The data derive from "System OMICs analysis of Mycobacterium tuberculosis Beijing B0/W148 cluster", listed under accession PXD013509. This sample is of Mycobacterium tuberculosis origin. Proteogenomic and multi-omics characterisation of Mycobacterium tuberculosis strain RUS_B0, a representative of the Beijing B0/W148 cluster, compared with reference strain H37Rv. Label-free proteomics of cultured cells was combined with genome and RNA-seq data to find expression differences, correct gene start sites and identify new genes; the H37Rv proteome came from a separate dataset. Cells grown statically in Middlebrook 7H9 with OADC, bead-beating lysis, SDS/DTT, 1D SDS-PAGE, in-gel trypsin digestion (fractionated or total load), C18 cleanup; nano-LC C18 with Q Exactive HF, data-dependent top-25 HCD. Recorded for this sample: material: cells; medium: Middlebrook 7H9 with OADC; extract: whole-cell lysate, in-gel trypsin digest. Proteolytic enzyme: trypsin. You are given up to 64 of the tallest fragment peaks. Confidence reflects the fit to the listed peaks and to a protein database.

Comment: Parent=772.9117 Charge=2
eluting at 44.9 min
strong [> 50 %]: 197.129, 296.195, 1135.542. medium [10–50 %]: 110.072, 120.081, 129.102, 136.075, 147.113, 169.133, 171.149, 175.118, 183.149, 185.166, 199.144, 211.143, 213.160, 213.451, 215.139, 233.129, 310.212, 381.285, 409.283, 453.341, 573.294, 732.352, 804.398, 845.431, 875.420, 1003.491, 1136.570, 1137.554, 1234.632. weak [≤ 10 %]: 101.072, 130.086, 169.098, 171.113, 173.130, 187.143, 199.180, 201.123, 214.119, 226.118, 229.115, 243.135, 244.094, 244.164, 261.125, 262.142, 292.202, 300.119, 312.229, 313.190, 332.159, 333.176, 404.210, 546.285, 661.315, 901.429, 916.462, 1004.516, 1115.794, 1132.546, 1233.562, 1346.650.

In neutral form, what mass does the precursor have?
Using (m/z − 1.00728) × 2, the mass is 1543.809 Da.

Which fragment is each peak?
129.102 y1-H2O+; 130.086 y1-NH3+; 147.113 y1+; 171.149 a2+; 199.144 b2+; 262.142 y2+; 312.229 b3+; 333.176 y3+; 404.210 y4+; 546.285 y6+; 661.315 y7+; 732.352 y8+; 845.431 y9+; 916.462 y10+; 1003.491 y11+; 1132.546 y12+

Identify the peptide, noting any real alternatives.
VVLTESALADAAAADK [0.99]

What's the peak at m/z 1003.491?
At m/z 1003.491: y11+, corresponding to the last 11 residues (SALADAAAADK), charge 1+.

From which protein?
Putative amidase AmiA2 (amiA2, P9WQ99), residues 60 to 75.

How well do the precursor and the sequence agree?
m/z (calc) = 772.9120; error = -0.3 ppm.